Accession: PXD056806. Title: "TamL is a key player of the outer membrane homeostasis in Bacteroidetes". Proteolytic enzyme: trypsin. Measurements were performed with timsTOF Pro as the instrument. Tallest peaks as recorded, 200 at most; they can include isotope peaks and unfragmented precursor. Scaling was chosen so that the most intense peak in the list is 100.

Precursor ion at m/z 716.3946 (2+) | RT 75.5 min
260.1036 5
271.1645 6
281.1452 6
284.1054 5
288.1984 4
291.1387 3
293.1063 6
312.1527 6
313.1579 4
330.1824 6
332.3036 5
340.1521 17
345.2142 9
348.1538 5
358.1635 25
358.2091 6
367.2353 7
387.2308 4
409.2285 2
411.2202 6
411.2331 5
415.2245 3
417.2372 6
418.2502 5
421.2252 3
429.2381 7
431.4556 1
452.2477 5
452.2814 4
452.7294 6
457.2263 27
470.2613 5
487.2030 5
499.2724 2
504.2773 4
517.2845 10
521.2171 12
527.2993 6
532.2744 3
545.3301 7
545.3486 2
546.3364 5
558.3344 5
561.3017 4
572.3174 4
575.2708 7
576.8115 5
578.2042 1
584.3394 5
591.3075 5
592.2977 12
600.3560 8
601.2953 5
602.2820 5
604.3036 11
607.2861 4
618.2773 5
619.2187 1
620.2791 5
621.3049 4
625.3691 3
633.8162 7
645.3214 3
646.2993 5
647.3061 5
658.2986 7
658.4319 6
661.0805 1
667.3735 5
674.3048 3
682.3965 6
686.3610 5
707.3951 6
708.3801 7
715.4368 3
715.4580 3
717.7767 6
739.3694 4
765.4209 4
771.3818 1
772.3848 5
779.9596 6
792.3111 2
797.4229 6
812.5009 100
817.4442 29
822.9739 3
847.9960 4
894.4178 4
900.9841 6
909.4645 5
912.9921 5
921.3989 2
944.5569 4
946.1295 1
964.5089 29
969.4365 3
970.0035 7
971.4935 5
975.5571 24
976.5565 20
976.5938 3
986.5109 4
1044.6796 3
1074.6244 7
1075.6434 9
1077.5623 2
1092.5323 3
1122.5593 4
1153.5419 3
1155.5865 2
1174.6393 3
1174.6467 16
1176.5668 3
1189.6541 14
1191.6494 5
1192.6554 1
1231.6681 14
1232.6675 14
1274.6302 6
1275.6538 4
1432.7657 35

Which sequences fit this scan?
ELDVYPGLSLGLR (99%)

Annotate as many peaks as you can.
y2 at 288.1984, b3-H2O at 340.1521, b3 at 358.1635, b4 at 457.2263, y5 at 545.3301, y5 iso1 at 546.3364, a5 at 592.2977, b5-H2O at 602.2820, b5 at 620.2791, y6 at 658.4319, precursor-H2O++ at 707.3951, y8 at 812.5009, y9 at 975.5571, y9 iso1 at 976.5565, y10 at 1074.6244, y11 at 1189.6541
Further peaks fit a co-eluting peptide: TTGPLFTLADIER [z=2] - b5 at 470.2613, y8 at 964.5089, y10 at 1174.6393, y11 at 1231.6681